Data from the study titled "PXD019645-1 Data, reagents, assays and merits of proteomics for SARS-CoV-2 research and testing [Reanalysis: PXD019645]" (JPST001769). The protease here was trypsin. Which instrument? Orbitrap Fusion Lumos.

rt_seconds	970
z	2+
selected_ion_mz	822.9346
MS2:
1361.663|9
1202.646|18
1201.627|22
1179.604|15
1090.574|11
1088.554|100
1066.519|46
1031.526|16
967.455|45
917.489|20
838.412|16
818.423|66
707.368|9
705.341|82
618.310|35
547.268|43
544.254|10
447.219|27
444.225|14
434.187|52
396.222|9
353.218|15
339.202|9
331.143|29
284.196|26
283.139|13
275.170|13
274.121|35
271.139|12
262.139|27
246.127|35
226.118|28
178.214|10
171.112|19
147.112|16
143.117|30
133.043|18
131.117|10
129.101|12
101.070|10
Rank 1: GLLC(+57.02)LGNVISALGDDK, probability 99%
Error: -0.4 ppm | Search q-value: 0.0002 | Observed mass: 1643.855 Da | Order taken from the database: G1-L2, G13-D14
Peak identities: {"1088.55": "y11", "705.34": "y7", "818.42": "y8", "434.19": "y4", "547.27": "y5", "618.31": "y6", "246.13": "internal LC(+57.02)-CO", "274.12": "internal LC(+57.02)", "143.12": "a2", "331.14": "internal C(+57.02)LG", "262.14": "y2", "284.20": "b3", "1201.63": "y12", "917.49": "y9", "171.11": "b2", "133.04": "immonium C(cam)", "147.11": "y1", "1031.53": "y10", "444.23": "b4", "271.14": "internal GNV", "129.10": "y1-H2O", "1361.66": "y13"}